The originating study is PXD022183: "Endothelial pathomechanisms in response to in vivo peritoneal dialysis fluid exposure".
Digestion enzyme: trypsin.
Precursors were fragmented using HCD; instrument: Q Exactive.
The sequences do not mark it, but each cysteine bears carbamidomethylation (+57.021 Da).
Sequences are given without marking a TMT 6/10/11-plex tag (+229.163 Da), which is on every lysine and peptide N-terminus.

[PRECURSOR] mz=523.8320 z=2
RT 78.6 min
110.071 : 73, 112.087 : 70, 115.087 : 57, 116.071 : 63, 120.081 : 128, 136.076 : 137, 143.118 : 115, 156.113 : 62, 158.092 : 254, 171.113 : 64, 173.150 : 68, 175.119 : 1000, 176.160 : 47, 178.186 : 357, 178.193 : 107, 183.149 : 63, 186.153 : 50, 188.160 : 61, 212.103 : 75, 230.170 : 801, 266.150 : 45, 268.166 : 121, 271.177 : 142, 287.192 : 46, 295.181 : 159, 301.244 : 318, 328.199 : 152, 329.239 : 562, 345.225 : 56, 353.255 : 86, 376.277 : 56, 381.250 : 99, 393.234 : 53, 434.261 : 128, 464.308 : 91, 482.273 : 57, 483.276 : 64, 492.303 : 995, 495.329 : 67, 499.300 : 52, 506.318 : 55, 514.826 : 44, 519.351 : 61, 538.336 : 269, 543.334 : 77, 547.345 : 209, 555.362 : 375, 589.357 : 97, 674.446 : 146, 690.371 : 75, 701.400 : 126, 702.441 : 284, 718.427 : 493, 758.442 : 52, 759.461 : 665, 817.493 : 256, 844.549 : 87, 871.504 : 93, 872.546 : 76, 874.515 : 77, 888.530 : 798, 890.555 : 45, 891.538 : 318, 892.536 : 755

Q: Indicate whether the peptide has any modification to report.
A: No, nothing to report.

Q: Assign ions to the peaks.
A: y1 (175.119), y3 (345.225), y5 (555.362), y6 (718.427), b1 (329.239), b2 (492.303), b3 (589.357), b4 (702.441), b5 (759.461), b6 (872.546), y1-NH3 (158.092), y2-NH3 (271.177), y3-NH3 (328.199), y5-NH3 (538.336), y6-NH3 (701.400), a1 (301.244), a2 (464.308), a4 (674.446), a6 (844.549), p-H2O^2 (514.826), LG-CO internal (143.118), LG internal (171.113), PLG internal (268.166), PLGL internal (381.250), imm(R-NH3) (112.087), imm(Y) (136.076), tag ion (230.170)

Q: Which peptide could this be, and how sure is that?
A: VYPLGLR
Confidence in the match: confident

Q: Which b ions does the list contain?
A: b1, b2, b3, b4, b5 and b6.

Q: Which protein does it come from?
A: 1-phosphatidylinositol 4,5-bisphosphate phosphodiesterase delta-3 (PLCD3, Q8N3E9), residues 585 to 591.

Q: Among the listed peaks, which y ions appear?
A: y1, y3, y5 and y6.

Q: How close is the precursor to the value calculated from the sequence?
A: By calculation the m/z is 523.8316, which means an error of +0.7 ppm.